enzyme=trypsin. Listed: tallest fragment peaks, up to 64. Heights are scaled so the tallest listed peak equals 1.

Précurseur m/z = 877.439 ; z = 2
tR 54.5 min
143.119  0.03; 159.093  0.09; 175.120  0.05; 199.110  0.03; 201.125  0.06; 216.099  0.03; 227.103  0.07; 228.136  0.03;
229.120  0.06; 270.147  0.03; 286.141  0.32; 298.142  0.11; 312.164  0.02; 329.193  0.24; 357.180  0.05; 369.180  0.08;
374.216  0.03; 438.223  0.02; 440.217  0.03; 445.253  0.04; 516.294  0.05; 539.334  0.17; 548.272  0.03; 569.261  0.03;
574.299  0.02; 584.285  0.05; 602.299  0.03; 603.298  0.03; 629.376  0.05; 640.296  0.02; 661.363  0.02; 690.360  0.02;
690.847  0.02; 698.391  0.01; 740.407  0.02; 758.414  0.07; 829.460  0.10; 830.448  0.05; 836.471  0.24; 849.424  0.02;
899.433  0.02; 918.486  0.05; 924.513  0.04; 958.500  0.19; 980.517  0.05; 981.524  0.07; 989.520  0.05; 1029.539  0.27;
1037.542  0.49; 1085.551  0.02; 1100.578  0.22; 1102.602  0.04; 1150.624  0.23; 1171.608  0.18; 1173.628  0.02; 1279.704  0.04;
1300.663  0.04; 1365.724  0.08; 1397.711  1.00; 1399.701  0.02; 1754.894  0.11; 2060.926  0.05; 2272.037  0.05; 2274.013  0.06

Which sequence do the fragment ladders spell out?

At charge 2+, a precursor m/z of 877.439 gives a neutral mass of 1752.863 Da.

y series, C-terminal residue first, counted from water plus a proton (19.018):
y1 175.120: +156.102 = R
y3 374.216: +199.096 = a gap consistent with A + Q
y4 445.253: +71.037 = A
y5 516.294: +71.041 = A
y6 629.376: +113.082 = L/I
y7 758.414: +129.038 = E
y8 829.460: +71.046 = A
y9 958.500: +129.040 = E
y10 1029.539: +71.039 = A
y11 1100.578: +71.039 = A
y12 1171.608: +71.030 = A
y13 1300.663: +129.055 = tentatively E
y14 1397.711: +97.048 = P
What is left from the last y ion to MH+: 356.16 = a gap, not read here

b ions in order from the N-terminus, measured from a proton (1.007):
b2 229.120: +228.113 = a gap consistent with D + L/I, or E + V, or M + P
b3 286.141: +57.021 = G
b4 357.180: +71.039 = A

Reading, N- to C-terminus: {228.113}GAP{129.055}AAAEAELAA{199.096}R (unresolved stretches are given as masses). L stands for leucine or isoleucine, which have the same mass.

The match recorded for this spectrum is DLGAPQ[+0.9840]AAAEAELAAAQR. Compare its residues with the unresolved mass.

DL weighs 228.111, for the gap of 228.113.
Q[+0.9840] weighs 129.043, for the gap of 129.055.
AQ weighs 199.096, for the gap of 199.096.
Its calculated mass is 1752.864 Da, and the precursor gives 1752.863.

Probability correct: 0.99
Assignments:
mz,ion
175.120,y1
374.216,y3
445.253,y4
516.294,y5
629.376,y6
758.414,y7
829.460,y8
958.500,y9
1029.539,y10
1100.578,y11
1171.608,y12
1300.663,y13
1397.711,y14
229.120,b2
286.141,b3
357.180,b4
740.407,y7-18
690.360,y14-18(2+)
690.847,y14-17(2+)
201.125,a2
199.110,internal PQ[+0.9840]-28
227.103,internal PQ[+0.9840]
298.142,internal APQ[+0.9840]
369.180,internal APQ[+0.9840]A
440.217,internal PQ[+0.9840]AAA
569.261,internal PQ[+0.9840]AAAE